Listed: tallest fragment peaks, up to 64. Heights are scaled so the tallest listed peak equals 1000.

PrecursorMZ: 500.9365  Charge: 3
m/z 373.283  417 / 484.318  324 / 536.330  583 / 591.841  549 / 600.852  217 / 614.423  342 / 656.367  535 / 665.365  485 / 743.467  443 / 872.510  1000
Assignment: GNEEAKEELQLLK
Estimated probability: 0.99
Formula: C64H109N17O24; Calculated monoisotopic mass: 1499.7831 Da; Mass error: +3.0 ppm; Explained intensity: 100%; Bonds covered: 7 of 12; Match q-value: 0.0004; Order taken from the database: G1-N2, A5-K6, L9-Q10, L11-K13
Matched peaks: y3 at 373.283, y4-NH3 at 484.318, y9++ at 536.330, y10-H2O++ at 591.841, y10++ at 600.852, y5 at 614.423, y11-H2O++ at 656.367, y11++ at 665.365, y6 at 743.467, y7 at 872.510

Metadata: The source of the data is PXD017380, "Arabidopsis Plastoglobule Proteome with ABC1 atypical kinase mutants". Derived from Arabidopsis thaliana. enzyme=trypsin. Data acquired on Q Exactive.